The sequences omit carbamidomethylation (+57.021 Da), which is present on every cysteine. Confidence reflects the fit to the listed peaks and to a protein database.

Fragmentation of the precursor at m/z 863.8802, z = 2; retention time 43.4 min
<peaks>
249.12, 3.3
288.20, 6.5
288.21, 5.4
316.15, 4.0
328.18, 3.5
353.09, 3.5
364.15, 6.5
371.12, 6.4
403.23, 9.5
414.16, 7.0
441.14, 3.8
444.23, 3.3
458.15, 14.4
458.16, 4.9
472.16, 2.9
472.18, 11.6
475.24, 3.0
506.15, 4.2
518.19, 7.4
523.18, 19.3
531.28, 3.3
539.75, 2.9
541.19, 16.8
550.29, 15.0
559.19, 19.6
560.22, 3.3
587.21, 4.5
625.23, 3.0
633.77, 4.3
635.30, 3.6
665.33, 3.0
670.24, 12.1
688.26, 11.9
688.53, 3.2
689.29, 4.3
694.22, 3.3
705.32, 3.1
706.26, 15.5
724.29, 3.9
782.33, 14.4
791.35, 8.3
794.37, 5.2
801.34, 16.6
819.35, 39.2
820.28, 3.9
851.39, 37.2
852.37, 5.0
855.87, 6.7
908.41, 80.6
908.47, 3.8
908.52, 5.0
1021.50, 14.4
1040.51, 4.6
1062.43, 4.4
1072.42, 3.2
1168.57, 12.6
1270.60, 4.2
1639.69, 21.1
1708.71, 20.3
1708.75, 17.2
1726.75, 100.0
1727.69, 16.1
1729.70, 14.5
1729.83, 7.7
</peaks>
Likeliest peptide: STN(-nh3)GDTFLGGEDFDLR [0.70]
Precursor neutral mass: 1725.746 Da
Fragment ions:
<peaks>
249.12, 3.3 int. TF
288.20, 6.5 none
288.21, 5.4 y2
316.15, 4.0 none
328.18, 3.5 none
353.09, 3.5 none
364.15, 6.5 int. DTF
371.12, 6.4 int. TN(-nh3)GD
403.23, 9.5 y3
414.16, 7.0 none
441.14, 3.8 none
444.23, 3.3 none
458.15, 14.4 b5
458.16, 4.9 none
472.16, 2.9 none
472.18, 11.6 none
475.24, 3.0 none
506.15, 4.2 none
518.19, 7.4 none
523.18, 19.3 none
531.28, 3.3 none
539.75, 2.9 none
541.19, 16.8 b6-H2O
550.29, 15.0 y4
559.19, 19.6 b6
560.22, 3.3 none
587.21, 4.5 none
625.23, 3.0 none
633.77, 4.3 none
635.30, 3.6 y11^2
665.33, 3.0 y5
670.24, 12.1 none
688.26, 11.9 b7-H2O
688.53, 3.2 none
689.29, 4.3 none
694.22, 3.3 none
705.32, 3.1 none
706.26, 15.5 b7
724.29, 3.9 none
782.33, 14.4 none
791.35, 8.3 a8
794.37, 5.2 y6
801.34, 16.6 b8-H2O
819.35, 39.2 b8
820.28, 3.9 none
851.39, 37.2 y7
852.37, 5.0 none
855.87, 6.7 none
908.41, 80.6 y8
908.47, 3.8 none
908.52, 5.0 none
1021.50, 14.4 y9
1040.51, 4.6 none
1062.43, 4.4 b11
1072.42, 3.2 none
1168.57, 12.6 y10
1270.60, 4.2 none
1639.69, 21.1 y15
1708.71, 20.3 none
1708.75, 17.2 none
1726.75, 100.0 prec
1727.69, 16.1 none
1729.70, 14.5 none
1729.83, 7.7 none
</peaks>

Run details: This one is from Caulobacter vibrioides NA1000. Proteins were digested with trypsin. MS/MS acquired on timsTOF Pro.